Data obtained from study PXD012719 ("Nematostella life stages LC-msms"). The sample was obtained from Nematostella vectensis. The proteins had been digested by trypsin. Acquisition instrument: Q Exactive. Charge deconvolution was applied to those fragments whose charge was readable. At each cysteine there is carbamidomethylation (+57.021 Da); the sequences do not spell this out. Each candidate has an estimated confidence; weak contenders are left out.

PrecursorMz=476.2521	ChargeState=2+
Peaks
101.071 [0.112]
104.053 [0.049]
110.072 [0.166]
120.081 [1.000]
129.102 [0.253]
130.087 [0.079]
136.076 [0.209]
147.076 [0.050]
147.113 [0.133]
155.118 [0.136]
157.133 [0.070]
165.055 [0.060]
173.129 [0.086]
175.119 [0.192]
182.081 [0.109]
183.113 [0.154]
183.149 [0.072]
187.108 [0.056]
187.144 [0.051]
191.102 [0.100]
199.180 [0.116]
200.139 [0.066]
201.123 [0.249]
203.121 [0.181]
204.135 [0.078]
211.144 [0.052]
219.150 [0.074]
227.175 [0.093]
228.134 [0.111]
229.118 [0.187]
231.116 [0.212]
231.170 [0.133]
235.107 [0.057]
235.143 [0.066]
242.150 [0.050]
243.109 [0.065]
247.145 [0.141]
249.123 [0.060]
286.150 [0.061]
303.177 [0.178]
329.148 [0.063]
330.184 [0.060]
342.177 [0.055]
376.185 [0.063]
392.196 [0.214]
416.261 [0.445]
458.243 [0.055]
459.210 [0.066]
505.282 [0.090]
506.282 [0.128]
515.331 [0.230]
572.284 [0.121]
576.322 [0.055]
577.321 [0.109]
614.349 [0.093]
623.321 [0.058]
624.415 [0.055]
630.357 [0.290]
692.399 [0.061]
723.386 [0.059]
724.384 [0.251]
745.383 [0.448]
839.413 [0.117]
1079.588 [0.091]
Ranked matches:
1. LDFALGMGK: 99%
PTMs: none
Elemental formula: C43H70N10O12S
Monoisotopic mass: 950.4895 Da
Error: +0.1 ppm
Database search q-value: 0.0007
Protein match: Pyruvate kinase (NEMVEDRAFT_v1g157664, A7RER9)
Neutral mass: 950.490 Da
Residues whose order the peaks leave open: L1-D2, G6-M7
Peaks accounted for:
imm. M	104.05
imm. F	120.08
y1-H2O	129.10
y1-NH3	130.09
y1	147.11
y2-NH3	187.11
a2	201.12
y2	204.14
b2	229.12
int. ALG	242.15
b3	376.19
y4	392.20
y5	505.28
y6	576.32
y7	723.39